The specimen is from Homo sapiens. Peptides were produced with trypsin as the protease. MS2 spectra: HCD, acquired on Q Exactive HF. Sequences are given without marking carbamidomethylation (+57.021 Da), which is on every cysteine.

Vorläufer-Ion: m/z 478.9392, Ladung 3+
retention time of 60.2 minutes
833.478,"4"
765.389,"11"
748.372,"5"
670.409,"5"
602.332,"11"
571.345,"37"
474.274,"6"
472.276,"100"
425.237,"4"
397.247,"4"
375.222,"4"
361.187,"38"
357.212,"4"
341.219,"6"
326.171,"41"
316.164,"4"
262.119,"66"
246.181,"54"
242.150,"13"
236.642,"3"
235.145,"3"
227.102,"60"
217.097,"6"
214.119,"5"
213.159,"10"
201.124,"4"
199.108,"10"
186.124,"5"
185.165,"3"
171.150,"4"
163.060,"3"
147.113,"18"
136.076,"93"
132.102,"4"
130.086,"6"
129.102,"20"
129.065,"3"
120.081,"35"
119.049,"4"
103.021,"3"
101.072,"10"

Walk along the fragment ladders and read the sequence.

The precursor, m/z 478.9392 with charge state 3+, has neutral mass 1433.796 Da.

y series | from C-terminus | start H2O + H+ (19.018):
y1 147.113: +128.095 = K
y2 246.181: +99.068 = V
y3 375.222: +129.041 = E
y4 472.276: +97.054 = P
y5 571.345: +99.069 = V
y6 670.409: +99.064 = V
y7 833.478: +163.069 = Y
Spacing between the final y ion and MH+: 601.33 = an open gap

Starting from a proton (1.007), the b series reads from the N-terminus:
b2 262.119: +261.112 = a gap that may be F + N (this step gives no order)
b3 361.187: +99.068 = V
b4 474.274: +113.087 = L/I
b5 602.332: +128.058 = Q
b6 765.389: +163.057 = Y

Partial sequence: (261.112 Da)VLQYVVPEVK. I and L are not distinguished.

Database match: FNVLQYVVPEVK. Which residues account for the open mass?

Gap 261.112 -> FN (261.111)
The whole peptide comes to 1433.792 Da, against 1433.796 measured.

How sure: 0.99
Peak labels:
ion	m/z
y4	472.276
immonium Y	136.076
b2	262.119
int. PE	227.102
y2	246.181
int. VPE	326.171
b3	361.187
y5	571.345
immonium F	120.081
y1-H2O	129.102
y1	147.113
int. LQ	242.150
b5	602.332
b6	765.389
int. PE-CO	199.108
immonium Q	101.072
int. VL	213.159
y1-NH3	130.086
int. VLQ	341.219
b4	474.274
y6	670.409
int. NV-CO	186.124
b6-NH3	748.372
int. NV	214.119
y3	375.222
y7	833.478
y3-H2O	357.212
int. VVPE	425.237
int. VL-CO	185.165
y4 2+	236.642